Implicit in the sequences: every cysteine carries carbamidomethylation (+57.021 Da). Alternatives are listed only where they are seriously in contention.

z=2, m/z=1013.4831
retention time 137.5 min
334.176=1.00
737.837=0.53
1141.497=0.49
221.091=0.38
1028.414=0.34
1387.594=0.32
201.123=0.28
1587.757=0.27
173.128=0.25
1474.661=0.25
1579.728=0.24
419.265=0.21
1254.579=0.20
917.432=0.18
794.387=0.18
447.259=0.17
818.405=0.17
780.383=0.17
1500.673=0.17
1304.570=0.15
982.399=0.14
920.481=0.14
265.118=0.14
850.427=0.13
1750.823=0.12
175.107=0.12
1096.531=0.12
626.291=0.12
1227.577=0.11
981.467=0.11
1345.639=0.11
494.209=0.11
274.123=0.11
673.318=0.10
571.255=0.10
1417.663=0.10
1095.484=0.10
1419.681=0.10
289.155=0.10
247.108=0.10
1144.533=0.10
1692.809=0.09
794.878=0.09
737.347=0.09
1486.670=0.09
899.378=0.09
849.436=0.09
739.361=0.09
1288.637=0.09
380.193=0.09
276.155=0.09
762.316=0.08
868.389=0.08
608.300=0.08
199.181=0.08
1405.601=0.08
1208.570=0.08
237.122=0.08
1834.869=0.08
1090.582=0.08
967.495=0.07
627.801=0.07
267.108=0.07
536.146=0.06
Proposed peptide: YGIICMEDLIHEIYTVG - 99%
Mods: only the fixed ones
Formula: C91H140N20O28S2
Calculated mass: 2024.9587 Da
Share of listed intensity explained: 58%
Observed mass: 2024.952 Da
Marked peaks:
173.128 → int TV-CO
175.107 → y2
201.123 → int TV
221.091 → b2
237.122 → int YT-CO
247.108 → int YT-H2O
265.118 → int YT
267.108 → int HE
274.123 → int IC
276.155 → y3
334.176 → b3
380.193 → int IHE
419.265 → a4
447.259 → b4
536.146 → int CMED
673.318 → b11++
737.837 → b12++
794.387 → b13++
818.405 → y7
917.432 → b15-H2O++
982.399 → b8
1095.484 → b9
1208.570 → b10
1288.637 → y11
1345.639 → b11
1419.681 → y12
1474.661 → b12
1579.728 → y13
1587.757 → b13
1692.809 → y14
1750.823 → b14

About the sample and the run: Sample species: Cricetulus griseus. Digested with trypsin. Mass spectrometer Orbitrap Eclipse, fragmentation HCD.